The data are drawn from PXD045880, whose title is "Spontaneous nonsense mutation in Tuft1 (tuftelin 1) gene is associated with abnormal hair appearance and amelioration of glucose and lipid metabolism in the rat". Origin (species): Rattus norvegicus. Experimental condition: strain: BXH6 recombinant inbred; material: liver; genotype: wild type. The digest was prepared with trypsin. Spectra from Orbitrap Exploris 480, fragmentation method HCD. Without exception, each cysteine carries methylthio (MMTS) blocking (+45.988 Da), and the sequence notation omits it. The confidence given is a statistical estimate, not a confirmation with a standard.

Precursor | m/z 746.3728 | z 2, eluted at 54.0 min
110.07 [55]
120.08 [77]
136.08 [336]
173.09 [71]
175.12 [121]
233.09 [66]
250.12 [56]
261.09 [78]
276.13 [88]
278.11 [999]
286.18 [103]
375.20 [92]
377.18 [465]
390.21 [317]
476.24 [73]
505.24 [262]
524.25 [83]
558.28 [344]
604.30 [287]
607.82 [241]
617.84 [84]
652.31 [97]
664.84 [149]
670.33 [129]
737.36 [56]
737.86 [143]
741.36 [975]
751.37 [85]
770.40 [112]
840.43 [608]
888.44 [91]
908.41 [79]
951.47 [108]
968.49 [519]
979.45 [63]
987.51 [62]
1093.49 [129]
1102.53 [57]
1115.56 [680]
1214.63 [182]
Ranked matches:
* YNVFQVHVDSQR 99%
Intensity explained: 90%; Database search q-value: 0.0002; Measured neutral mass: 1490.731 Da; Order taken from the database: S10-Q11
Peak identities:
ion	m/z
imm H	110.07
imm F	120.08
imm Y	136.08
y1	175.12
a2	250.12
b2-NH3	261.09
FQ internal	276.13
b2	278.11
VFQ internal	375.20
b3	377.18
y3	390.21
y8-NH3^2+	476.24
y4	505.24
b4	524.25
y9^2+	558.28
y5	604.30
y10^2+	607.82
b5	652.31
y11^2+	664.84
prec-H2O^2+	737.36
prec-NH3^2+	737.86
y6	741.36
b6	751.37
y7	840.43
b7	888.44
y8-NH3	951.47
y8	968.49
b8	987.51
b9	1102.53
y9	1115.56
y10	1214.63